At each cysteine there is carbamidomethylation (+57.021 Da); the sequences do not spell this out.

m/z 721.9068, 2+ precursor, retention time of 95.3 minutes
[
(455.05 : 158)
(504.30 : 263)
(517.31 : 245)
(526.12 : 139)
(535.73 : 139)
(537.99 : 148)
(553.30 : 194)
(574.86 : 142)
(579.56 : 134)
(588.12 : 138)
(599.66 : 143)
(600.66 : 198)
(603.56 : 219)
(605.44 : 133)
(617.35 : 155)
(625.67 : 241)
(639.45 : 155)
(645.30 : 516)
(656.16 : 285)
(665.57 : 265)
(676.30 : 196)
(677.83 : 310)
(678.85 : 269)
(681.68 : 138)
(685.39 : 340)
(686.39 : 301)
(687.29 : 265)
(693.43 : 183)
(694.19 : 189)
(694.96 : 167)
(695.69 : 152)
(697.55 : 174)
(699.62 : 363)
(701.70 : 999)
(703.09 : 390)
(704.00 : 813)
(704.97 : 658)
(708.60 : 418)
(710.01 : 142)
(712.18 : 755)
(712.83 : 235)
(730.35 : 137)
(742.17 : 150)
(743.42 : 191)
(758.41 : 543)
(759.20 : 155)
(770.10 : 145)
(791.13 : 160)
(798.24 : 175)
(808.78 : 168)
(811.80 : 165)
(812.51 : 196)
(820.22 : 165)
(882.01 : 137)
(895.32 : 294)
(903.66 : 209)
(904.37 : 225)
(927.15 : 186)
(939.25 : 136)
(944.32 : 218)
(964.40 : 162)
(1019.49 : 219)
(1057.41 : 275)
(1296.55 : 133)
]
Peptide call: IELESLIQELQK
How sure: 90%
Mods: none
Monoisotopic mass: 1441.8028 Da
Bonds covered: 5 of 11
Fragment annotation: 758.41: y6 | 645.30: y5 | 685.39: b6 | 665.57: y11++ | 517.31: y4 | 712.83: precursor-H2O++ | 1296.55: b11

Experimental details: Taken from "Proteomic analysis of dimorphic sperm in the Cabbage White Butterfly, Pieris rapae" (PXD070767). Sample source (organism): Pieris rapae rapae. The sample: health: wild-caught adult male. Proteins were digested with trypsin. Setup: Orbitrap Fusion Lumos, CID. Fragment m/z values are accurate only to about 0.5.